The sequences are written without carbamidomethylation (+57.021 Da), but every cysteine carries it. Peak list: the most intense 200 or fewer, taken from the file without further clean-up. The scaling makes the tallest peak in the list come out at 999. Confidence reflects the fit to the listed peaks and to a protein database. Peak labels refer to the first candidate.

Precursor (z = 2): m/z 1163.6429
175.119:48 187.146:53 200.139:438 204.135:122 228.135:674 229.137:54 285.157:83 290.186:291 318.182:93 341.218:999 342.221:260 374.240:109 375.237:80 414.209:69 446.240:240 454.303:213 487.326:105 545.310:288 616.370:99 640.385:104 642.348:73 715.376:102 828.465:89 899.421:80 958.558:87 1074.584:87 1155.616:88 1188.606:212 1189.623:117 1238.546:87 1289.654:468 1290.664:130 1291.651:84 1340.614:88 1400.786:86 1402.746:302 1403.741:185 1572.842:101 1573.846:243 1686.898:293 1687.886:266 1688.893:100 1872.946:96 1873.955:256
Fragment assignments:
y2 +GK	204.135
y4 +GL	374.240
y5 +L	487.326
y6 +E	616.370
y9 +TLQ	958.558
y11 +DD	1188.606
y12 +T	1289.654
y13 +L	1402.746
y15 +GL	1572.842
y16 +N	1686.898
y17 +W	1872.946
b2 +NI	228.135
b3 +L	341.218
b4 +L	454.303
b5 +W	640.385
a2	200.139
int. NGL	285.157
b2 isotope	229.137
b3 isotope	342.221
y12 isotope	1290.664
y13 isotope	1403.741
Candidates:
* NILLWNGLLTDDTLQELGLGK: 99%
Mods: none
Chemical formula: C105H172N26O33
Calculated mass: 2325.2580 Da
Precursor mass error: +5.7 ppm
Intensity explained: 63%
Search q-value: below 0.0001
Protein: Intron Large complex component GCFC2 (GCFC2, P16383)
Residues: 656-676
Observed mass: 2325.271 Da
Residues the ladder does not order: N1-I2, G7-L8, T13-Q15, G18-L19, G20-K21

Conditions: Species of origin: Homo sapiens. Conditions of this sample: strain: HEK293T; material: cells; treatment: paclitaxel (mitotic arrest); time: mitosis; medium: DMEM with 10% fetal bovine serum; extract: anti-FLAG immunoprecipitation, in-gel digest. Proteins were proteolysed with trypsin. Note that the data were acquired on Q Exactive HF with HCD fragmentation.